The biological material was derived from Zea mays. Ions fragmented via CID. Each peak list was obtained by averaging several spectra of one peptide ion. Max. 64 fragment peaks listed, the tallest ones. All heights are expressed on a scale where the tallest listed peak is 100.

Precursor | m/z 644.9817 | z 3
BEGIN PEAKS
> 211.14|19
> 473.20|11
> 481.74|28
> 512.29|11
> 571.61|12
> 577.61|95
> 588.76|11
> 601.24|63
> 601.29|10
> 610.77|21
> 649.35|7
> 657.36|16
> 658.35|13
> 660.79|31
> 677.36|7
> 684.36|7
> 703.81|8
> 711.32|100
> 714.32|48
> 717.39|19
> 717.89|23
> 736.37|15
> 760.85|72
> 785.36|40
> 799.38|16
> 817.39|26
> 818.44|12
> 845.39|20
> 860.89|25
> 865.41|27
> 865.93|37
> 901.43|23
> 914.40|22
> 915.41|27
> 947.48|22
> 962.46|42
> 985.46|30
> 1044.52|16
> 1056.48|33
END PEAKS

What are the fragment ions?
- 601.24: y4+
- 714.32: y5+ +L
- 785.36: y6+ +A
- 914.40: y7+ +E
- 1056.48: y9+ +AA
- 660.79: y11++ +TY
- 711.32: y12++ +T
- 760.85: y13++ +V
- 817.39: y14++ +L
- 865.93: y15++ +P
- 577.61: y15+++
- 901.43: y16++ +A
- 601.29: y16+++
- 211.14: int PL
- 512.29: int PLVTT

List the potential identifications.
MAPLVTTYAAEALEC[Carbamidomethyl]HR
Est. probability: 0.99